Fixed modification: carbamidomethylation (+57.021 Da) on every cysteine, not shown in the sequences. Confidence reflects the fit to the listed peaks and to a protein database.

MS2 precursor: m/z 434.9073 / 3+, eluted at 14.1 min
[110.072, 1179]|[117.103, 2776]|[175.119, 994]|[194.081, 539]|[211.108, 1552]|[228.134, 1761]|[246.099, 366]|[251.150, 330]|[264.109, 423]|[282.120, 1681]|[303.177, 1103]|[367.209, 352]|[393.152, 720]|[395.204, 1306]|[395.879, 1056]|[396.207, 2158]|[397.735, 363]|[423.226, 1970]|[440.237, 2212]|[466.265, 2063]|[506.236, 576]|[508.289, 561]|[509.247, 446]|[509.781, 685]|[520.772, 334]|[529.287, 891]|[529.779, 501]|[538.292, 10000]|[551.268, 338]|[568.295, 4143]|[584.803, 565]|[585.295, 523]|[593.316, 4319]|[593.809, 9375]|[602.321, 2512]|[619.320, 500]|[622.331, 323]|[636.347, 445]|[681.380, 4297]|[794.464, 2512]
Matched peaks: 110.072 imm. H; 175.119 y1; 211.108 b2-NH3; 228.134 b2; 251.150 int(HL); 264.109 int(GSH-H2O); 282.120 int(GSH); 303.177 y2; 395.204 int(GSHL); 397.735 y6²⁺; 440.237 y3; 466.265 y7²⁺; 509.247 b5; 509.781 y8²⁺; 529.287 y9-H2O²⁺; 529.779 y9-NH3²⁺; 538.292 y9²⁺; 551.268 y4-NH3; 568.295 y4; 593.316 y10-H2O²⁺; 593.809 y10-NH3²⁺; 602.321 y10²⁺; 622.331 b6; 681.380 y5; 794.464 y6
Matches:
- VQGSHLIQHQR - confident
Modified residues: none; Monoisotopic mass: 1301.6953 Da; Mass error: +3.7 ppm; Share of listed intensity explained: 80%; Cleavages seen: 10 of 10; Observed mass: 1301.700 Da; Residues whose order the peaks leave open: none

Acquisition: Sample origin: Homo sapiens. Deep site-specific mapping of SUMO2/3 acceptor lysines in human U2OS cells using a lysine-deficient (K0) SUMO enrichment strategy, with analysis of co-modification by phosphorylation and other PTMs. Replicate preparations in several series were analysed both unfractionated and as peptide fractions. Fragmentation = HCD.